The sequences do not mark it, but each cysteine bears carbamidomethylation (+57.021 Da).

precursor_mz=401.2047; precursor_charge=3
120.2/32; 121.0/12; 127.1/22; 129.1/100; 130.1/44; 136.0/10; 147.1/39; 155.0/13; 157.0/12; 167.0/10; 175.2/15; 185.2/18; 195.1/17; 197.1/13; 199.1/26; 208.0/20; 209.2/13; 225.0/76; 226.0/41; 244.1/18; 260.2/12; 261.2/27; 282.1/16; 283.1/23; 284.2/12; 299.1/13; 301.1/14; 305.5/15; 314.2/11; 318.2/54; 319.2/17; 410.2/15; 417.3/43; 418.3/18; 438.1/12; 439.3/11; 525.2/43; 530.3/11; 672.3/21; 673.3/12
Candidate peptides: {"SHGQDFLVGNK": 0.99}
PTMs: none
Formula: C52H80N16O17
Precursor mass error: +2.9 ppm
Share of listed intensity explained: 54%
Backbone bonds with an ion: 9 of 10
Neutral mass: 1200.592 Da
Fragment ions: {"120.2": "immonium F", "129.1": "y1-H2O", "147.1": "y1", "197.1": "a2", "225.0": "b2", "261.2": "y2", "282.1": "b3", "301.1": "y3-NH3", "318.2": "y3", "410.2": "b4", "417.3": "y4", "525.2": "b5", "530.3": "y5", "672.3": "b6", "673.3": "b6+i"}

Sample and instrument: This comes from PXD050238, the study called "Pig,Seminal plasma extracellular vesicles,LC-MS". Taxon: Sus scrofa domesticus. The sample: strain: Yorkshire; material: seminal plasma extracellular vesicles; extract: ultracentrifugation-isolated vesicles, urea lysis, FASP trypsin digest. Digestion was done with trypsin. MS instrument: Orbitrap Fusion | fragmentation: HCD. Fragment tolerance: 0.5 m/z.